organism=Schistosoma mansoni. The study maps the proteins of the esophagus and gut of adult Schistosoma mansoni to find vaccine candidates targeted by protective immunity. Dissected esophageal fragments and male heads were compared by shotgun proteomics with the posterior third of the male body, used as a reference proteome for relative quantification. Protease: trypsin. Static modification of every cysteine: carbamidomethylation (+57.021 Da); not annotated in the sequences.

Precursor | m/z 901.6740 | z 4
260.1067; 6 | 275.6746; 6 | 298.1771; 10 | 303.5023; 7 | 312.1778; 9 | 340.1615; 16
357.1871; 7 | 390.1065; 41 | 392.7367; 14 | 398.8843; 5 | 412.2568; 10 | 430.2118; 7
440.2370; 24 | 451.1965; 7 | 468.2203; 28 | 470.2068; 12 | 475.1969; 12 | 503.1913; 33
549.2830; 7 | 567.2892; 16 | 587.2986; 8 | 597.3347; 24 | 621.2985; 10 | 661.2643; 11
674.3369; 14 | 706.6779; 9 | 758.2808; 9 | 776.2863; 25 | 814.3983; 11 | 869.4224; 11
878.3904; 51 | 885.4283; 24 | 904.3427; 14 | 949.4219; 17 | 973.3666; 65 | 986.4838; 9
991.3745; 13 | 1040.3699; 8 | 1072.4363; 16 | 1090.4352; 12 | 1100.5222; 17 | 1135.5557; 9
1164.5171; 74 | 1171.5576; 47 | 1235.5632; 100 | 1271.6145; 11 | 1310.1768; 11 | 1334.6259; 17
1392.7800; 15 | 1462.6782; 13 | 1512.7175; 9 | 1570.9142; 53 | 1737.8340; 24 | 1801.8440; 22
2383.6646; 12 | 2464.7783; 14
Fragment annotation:
y2 +HR: 312.1778
y4 +GA: 440.2370
y5 +F: 587.2986
y6 +S: 674.3369
y8 +GM(+15.99): 878.3904
y9 +A: 949.4219
y11 +SQ: 1164.5171
y12 +A: 1235.5632
y13 +V: 1334.6259
y14 +Q: 1462.6782
y17 +PQN: 1801.8440
y19++ +GL: 986.4838
b3 +CDN: 390.1065
b4 +L: 503.1913
b6 +SA: 661.2643
b7 +D: 776.2863
b9 +GA: 904.3427
b10 +S: 991.3745
b11 +V: 1090.4352
y8-CH4SO: 814.3983
y9-CH4SO: 885.4283
y11-CH4SO: 1100.5222
y12-CH4SO: 1171.5576
y15-CH4SO: 1512.7175
y17-CH4SO: 1737.8340
b7-H2O: 758.2808
b10-H2O: 973.3666
b11-H2O: 1072.4363
a4: 475.1969
int. QM: 260.1067
int. PQN: 340.1615
int. IGLQ: 412.2568
int. GLQM: 430.2118
int. PQNQ: 468.2203
int. PQNQV: 567.2892
Peptide: CDNLSADGASVIGLQMGLPQNQVASQAGM(+15.99)SFGAHR (confidence 99%)
Modified residues: oxidation on M29; Chemical formula: C148H239N47O52S3; Monoisotopic mass: 3602.6664 Da; Mass error: +0.1 ppm; Intensity explained: 76%; Precursor neutral mass: 3602.667 Da